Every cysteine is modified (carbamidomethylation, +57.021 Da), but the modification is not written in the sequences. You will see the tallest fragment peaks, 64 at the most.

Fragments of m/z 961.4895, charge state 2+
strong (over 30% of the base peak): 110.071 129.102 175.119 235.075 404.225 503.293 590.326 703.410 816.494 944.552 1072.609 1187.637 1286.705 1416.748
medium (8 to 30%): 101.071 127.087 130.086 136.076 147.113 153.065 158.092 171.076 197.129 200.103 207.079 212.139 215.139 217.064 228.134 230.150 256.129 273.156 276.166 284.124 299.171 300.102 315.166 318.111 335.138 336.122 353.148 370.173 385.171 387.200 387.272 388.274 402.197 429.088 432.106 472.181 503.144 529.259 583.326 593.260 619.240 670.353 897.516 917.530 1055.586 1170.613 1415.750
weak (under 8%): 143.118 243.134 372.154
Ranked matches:
  M(+15.99)STK(+43.01)EVDQQLLSVQTR 99%
Modified residues: oxidation on M1 and carbamylation on K4
Formula: C78H136N24O30S
Monoisotopic mass: 1920.9575 Da
Precursor mass error: +3.6 ppm
Source protein: Tubulin beta-1 chain (TUBB1, Q9H4B7)
Protein's organism: Homo sapiens
Measured neutral mass: 1920.964 Da
Matched peaks: {"101.071": "imm(Q)", "158.092": "y1-NH3", "171.076": "b2-CH4SO", "175.119": "y1", "207.079": "a2", "217.064": "b2-H2O", "228.134": "int VQ", "235.075": "b2", "273.156": "int TK(+43.01)", "276.166": "y2", "315.166": "int SVQ", "318.111": "b3-H2O", "336.122": "b3", "372.154": "int DQQ", "387.200": "y3-NH3", "402.197": "int TK(+43.01)E", "404.225": "y3", "503.293": "y4", "590.326": "y5", "619.240": "b5-NH3", "703.410": "y6", "816.494": "y7", "944.552": "y8", "1055.586": "y9-NH3", "1072.609": "y9", "1170.613": "y10-NH3", "1187.637": "y10", "1286.705": "y11", "1415.750": "y12", "1416.748": "y12 M+1"}

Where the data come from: Organism(s): Homo sapiens. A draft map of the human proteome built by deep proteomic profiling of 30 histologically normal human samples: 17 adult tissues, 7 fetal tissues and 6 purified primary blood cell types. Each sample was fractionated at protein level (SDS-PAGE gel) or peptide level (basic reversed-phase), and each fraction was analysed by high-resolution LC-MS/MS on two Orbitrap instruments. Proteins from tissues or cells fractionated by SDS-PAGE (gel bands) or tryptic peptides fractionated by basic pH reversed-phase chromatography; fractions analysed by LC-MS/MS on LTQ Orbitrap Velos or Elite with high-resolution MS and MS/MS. Sample conditions: clinical group: histologically normal; time: adult; material: platelets; extract: SDS-PAGE gel protein fractionation; method: gel fractionation, LTQ Orbitrap Velos; fraction: 27. The protease here was trypsin. Dissociation method: HCD.